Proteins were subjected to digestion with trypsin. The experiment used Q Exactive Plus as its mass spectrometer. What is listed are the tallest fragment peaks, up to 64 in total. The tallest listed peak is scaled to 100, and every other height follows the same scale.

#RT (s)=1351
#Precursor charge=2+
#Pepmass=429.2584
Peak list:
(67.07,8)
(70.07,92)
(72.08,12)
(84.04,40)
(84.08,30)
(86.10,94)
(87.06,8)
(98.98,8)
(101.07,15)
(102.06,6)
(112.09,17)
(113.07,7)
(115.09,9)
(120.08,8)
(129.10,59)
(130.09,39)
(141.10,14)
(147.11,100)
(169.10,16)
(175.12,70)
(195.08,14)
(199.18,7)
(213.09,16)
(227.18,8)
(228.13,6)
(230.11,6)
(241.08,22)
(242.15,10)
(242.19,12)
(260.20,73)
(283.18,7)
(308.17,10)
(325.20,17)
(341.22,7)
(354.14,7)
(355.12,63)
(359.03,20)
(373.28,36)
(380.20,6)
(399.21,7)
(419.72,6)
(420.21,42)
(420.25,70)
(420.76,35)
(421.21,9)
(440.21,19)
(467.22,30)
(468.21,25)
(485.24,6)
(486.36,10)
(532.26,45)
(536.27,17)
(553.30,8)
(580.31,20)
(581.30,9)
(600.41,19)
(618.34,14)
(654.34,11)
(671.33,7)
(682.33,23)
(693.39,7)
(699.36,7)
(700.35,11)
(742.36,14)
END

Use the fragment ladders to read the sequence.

From precursor m/z 429.2584 and charge 2+, the neutral mass comes to 856.502 Da.

Here is the y series, read from the C-terminus and starting from water plus a proton (19.018):
y1 147.11: +128.09 = K
y2 260.20: +113.09 = L/I
y3 373.28: +113.08 = L/I
y4 486.36: +113.08 = L/I
y5 600.41: +114.05 = N
The gap from the last y ion to the whole peptide (MH+) is 257.10, which corresponds to a mass that would fit A + W, or C(+57.02) + P, or E + Q

Partial sequence: [257.10 Da]NLLLK. I and L are not distinguished.

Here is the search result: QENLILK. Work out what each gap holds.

The gap of 257.10 is QE, calculated 257.101.
The peptide's calculated mass is 856.502 Da.

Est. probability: 98%
Explained peaks: y1+ (147.11) | Imm-L/I (86.10) | y2+ (260.20) | precursor-H2O++ (420.25) | b3-NH3+ (355.12) | y1-H2O+ (129.10) | Imm-E-H2O (84.04) | y1-NH3+ (130.09) | y3+ (373.28) | Imm-K-NH3 (84.08) | b4-H2O+ (467.22) | b4-NH3+ (468.21) | b2-NH3+ (241.08) | b5-H2O+ (580.31) | y5+ (600.41) | a1+ (101.07) | y2-H2O+ (242.19) | y4+ (486.36) | internal-LI (227.18) | Imm-N (87.06) | b3-H2O+ (354.14) | internal-LI-CO (199.18) | b6-H2O+ (693.39) | internal-NLI (341.22) | internal-NL (228.13) | b4+ (485.24) | Imm-E (102.06) | a2+ (230.11)